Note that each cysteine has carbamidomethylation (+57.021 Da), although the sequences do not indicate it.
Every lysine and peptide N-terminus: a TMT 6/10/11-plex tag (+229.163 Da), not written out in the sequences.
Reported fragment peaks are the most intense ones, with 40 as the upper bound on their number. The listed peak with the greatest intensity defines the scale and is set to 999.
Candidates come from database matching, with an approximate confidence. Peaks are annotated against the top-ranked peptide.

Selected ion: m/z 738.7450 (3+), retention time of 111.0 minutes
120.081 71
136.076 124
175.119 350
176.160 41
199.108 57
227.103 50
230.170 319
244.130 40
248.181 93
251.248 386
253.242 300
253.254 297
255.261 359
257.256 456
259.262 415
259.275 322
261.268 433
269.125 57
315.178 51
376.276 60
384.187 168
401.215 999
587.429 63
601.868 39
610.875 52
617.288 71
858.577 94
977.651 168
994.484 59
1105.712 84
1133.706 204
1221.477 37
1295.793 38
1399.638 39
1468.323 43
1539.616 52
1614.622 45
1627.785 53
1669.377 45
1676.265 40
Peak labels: 175.119 = y1 | 401.215 = y3 | 617.288 = y5 | 994.484 = y8 | 1627.785 = y14 | 587.429 = b1 | 858.577 = b4 | 1133.706 = b6 | 610.875 = b7(2+) | 384.187 = y3-NH3 | 601.868 = b7-H2O(2+) | 1105.712 = a6 | 120.081 = imm. F | 136.076 = imm. Y | 230.170 = cleaved tag
Sequence: KLTGFQSTLYTDPER
Conf.: very strong
Modifications: only the fixed ones; Molecular formula: C94[13C]8H162N22[15N]2O30; Calculated mass: 2213.2098 Da; Matched intensity: 41%; Backbone bonds with an ion: 7 of 14; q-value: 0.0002; Measured neutral mass: 2213.213 Da

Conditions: The origin of the sample is Mytilus galloprovincialis. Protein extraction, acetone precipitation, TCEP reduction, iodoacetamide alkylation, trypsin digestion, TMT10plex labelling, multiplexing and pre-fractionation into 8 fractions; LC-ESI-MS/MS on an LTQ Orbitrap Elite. Recorded for this sample: material: oocytes; multiplexed conditions: seawater control, DMSO 1.5 M, ethylene glycol 1.5 M, each cryoprotectant with flash freezing or monitored slow freezing; fraction: 6. The protein sample was treated with trypsin for digestion. Source instrument: LTQ Orbitrap Elite.